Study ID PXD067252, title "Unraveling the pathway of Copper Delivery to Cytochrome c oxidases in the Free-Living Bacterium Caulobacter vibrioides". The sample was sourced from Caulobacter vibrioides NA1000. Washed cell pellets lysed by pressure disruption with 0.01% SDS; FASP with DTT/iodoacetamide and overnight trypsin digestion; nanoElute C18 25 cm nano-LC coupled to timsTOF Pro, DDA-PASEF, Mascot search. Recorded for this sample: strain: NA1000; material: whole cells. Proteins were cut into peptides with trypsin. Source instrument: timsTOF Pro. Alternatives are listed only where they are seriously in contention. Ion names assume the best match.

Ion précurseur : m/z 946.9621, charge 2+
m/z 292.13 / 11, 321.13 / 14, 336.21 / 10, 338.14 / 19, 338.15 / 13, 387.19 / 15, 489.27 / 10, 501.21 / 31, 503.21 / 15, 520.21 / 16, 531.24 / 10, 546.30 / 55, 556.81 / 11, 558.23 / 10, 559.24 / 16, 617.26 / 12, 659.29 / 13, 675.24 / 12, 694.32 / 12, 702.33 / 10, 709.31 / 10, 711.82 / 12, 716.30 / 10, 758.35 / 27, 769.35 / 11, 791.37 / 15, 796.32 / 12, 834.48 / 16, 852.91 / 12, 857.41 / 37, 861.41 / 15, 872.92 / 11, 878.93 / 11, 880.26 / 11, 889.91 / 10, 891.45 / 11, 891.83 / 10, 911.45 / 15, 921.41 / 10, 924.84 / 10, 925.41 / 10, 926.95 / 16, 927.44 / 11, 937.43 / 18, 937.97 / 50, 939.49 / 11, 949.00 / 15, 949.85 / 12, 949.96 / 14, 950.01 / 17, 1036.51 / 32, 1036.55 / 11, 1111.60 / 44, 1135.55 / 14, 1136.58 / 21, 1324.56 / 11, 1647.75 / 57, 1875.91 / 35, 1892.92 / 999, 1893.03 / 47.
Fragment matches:
mz,ion
1892.92,parent
546.30,y5
937.97,parent-H2O(2+)
857.41,b8
1036.51,y9
501.21,b4
758.35,b7
937.43,y8
338.15,b3
659.29,b6
558.23,b5
Putative peptide: HEAYGTVVVFEDLSGNR (confidence 90%)
Elemental formula: C83H125N23O28
Precursor mass error: +1.7 ppm
Matched intensity: 63%
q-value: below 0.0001
Protein match: Glyoxalase family protein (CCNA_02101, A0A0H3C868)
Residues: 104-120
Taxon: Caulobacter vibrioides